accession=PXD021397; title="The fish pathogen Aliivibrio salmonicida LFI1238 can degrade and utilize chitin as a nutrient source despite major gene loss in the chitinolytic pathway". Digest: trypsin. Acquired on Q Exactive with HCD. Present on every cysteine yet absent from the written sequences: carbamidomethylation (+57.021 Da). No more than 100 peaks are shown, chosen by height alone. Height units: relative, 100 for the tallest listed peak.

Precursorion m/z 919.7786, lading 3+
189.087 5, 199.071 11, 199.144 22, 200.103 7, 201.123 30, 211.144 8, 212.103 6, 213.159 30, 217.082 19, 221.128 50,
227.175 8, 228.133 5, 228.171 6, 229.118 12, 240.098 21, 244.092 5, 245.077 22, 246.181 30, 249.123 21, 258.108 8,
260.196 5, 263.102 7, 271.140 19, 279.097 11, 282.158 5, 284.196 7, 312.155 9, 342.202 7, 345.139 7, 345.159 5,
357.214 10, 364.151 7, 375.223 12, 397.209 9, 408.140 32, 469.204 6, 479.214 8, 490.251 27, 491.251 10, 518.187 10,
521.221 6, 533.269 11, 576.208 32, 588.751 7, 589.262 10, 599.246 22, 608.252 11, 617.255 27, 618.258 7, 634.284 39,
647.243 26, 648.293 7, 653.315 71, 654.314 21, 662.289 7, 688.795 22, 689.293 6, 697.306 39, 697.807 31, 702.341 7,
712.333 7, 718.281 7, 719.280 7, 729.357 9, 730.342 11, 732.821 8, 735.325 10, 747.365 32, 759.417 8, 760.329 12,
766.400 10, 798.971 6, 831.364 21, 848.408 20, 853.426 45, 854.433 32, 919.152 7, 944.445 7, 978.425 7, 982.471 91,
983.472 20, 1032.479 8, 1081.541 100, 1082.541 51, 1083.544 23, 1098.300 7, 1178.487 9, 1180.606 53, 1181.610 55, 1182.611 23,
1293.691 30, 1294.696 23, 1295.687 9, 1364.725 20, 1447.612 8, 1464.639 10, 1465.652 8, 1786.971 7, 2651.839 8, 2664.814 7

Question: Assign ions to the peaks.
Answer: internal-SE-CO = 189.09; internal-SE-H2O = 199.07; internal-VV = 199.14; internal-QA = 200.10; internal-SI = 201.12; internal-VI = 213.16; internal-SE = 217.08; a2+ = 221.13; y2-H2O+ = 228.17; internal-VE = 229.12; internal-EQ-H2O = 240.10; internal-DE = 245.08; y2+ = 246.18; b2+ = 249.12; internal-EQ = 258.11; internal-FD = 263.10; internal-NGV = 271.14; internal-YD = 279.10; internal-AIV = 284.20; internal-SEQ = 345.14; internal-ICA = 345.16; y3-H2O+ = 357.21; b3+ = 364.15; y3+ = 375.22; internal-YDE = 408.14; internal-SIYD = 479.21; y4+ = 490.25; y4+ isotope = 491.25; b5-NH3+ = 518.19; internal-IYDE = 521.22; b6-NH3+ = 617.26; b6-NH3+ isotope = 618.26; b6+ = 634.28; y5+ = 653.32; y5+ isotope = 654.31; b7-H2O+ = 729.36; b7-NH3+ = 730.34; b7+ = 747.37; y6+ = 766.40; y7+ = 853.43; y7+ isotope = 854.43; b9+ = 978.43; y8+ = 982.47; y8+ isotope = 983.47; y9+ = 1081.54; y9+ isotope = 1082.54; y9+ 2nd isotope = 1083.54; y10+ = 1180.61; y10+ isotope = 1181.61; y10+ 2nd isotope = 1182.61; y11+ = 1293.69; y11+ isotope = 1294.70; y12+ = 1364.73; b14-NH3+ = 1447.61; b14+ = 1464.64; b14+ isotope = 1465.65

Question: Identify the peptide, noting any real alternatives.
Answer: TFDNGVICASEQAAIVVESIYDEVK, near certain